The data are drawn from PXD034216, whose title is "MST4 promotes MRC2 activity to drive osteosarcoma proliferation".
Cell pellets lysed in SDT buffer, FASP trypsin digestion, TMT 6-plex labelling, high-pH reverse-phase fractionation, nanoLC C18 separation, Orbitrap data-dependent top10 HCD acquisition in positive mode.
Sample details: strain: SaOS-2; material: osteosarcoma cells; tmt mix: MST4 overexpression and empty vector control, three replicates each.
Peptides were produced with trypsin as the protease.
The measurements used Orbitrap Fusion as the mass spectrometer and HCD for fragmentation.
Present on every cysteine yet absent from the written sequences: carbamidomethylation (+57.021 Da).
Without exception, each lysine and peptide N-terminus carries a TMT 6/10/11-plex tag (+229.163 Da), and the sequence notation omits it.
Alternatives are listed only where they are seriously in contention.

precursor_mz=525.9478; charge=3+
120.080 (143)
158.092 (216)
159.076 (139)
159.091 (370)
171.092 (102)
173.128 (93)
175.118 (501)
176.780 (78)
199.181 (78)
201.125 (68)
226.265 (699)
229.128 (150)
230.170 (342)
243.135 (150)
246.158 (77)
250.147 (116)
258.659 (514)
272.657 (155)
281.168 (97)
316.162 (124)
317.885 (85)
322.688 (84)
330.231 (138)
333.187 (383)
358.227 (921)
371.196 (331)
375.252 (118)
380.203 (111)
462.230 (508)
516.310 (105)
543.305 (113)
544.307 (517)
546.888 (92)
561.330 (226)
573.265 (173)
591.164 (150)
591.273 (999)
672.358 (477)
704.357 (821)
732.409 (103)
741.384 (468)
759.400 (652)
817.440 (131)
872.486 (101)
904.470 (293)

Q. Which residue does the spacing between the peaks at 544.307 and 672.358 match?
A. The gap amounts to 128.051; the matching residue is glutamine (Q) at residue mass 128.059.

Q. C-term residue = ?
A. R, arginine.

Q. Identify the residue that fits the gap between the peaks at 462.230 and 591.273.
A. Here the gap is 129.043, a match for glutamate (E) with its residue mass of 129.043.

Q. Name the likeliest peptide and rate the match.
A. QWQSLIEESAR
Match confidence: 0.99
Lower-ranked matches: none in contention

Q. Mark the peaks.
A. y1-NH3+ at 158.092; int SA at 159.076; imm W at 159.091; int SL-CO at 173.128; y1+ at 175.118; int SL at 201.125; y2-NH3+ at 229.128; tag ion at 230.170; int IE at 243.135; y2+ at 246.158; y3-NH3+ at 316.162; a1+ at 330.231; y3+ at 333.187; b1+ at 358.227; y4+ at 462.230; a2+ at 516.310; b2+ at 544.307; y5-H2O+ at 573.265; y5+ at 591.273; b3+ at 672.358; y6+ at 704.357; b4-H2O+ at 741.384; b4+ at 759.400; y7+ at 817.440; b5+ at 872.486; y8+ at 904.470

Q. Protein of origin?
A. Serine/threonine-protein kinase PAK 4 (PAK4, O96013), residues 38 to 48.

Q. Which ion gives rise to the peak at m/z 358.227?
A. m/z 358.227 represents b1+, namely the first residue (Q), charge 1+.